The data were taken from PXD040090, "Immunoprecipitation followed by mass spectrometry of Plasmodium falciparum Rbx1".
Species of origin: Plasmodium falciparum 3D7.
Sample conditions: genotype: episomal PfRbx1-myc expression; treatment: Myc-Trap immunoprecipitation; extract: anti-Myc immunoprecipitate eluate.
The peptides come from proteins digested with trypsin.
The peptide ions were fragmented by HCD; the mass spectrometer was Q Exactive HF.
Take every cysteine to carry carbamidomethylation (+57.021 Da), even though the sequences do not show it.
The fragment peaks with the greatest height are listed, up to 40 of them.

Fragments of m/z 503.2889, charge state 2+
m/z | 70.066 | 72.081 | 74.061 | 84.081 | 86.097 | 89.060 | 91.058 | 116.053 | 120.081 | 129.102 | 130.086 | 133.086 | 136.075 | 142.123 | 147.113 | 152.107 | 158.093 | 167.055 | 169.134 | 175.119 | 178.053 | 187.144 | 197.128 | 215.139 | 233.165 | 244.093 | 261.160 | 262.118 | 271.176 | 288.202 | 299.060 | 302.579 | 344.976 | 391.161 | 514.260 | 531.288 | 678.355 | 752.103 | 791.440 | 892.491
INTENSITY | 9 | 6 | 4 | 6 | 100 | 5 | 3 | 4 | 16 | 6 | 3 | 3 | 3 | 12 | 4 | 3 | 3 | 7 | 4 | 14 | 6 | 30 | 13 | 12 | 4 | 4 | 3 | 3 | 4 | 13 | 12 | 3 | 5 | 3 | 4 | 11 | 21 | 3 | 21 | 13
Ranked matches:
1. ITLFNELR	firm
Modifications: none
Chemical formula: C46H76N12O13
Theoretical neutral mass: 1004.5655 Da
Mass error: -2.2 ppm
Intensity explained: 74%
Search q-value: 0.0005
From protein: Cullin-1, putative (PF3D7_0811000, Q8IAU5)
Annotated peaks: 74.061 = immonium T, 86.097 = immonium L/I, 120.081 = immonium F, 158.093 = y1-NH3, 175.119 = y1, 187.144 = a2, 197.128 = b2-H2O, 215.139 = b2, 233.165 = int(LF-CO), 244.093 = int(NE), 261.160 = int(LF), 262.118 = int(FN), 271.176 = y2-NH3, 288.202 = y2, 391.161 = int(FNE), 514.260 = y4-NH3, 531.288 = y4, 678.355 = y5, 791.440 = y6, 892.491 = y7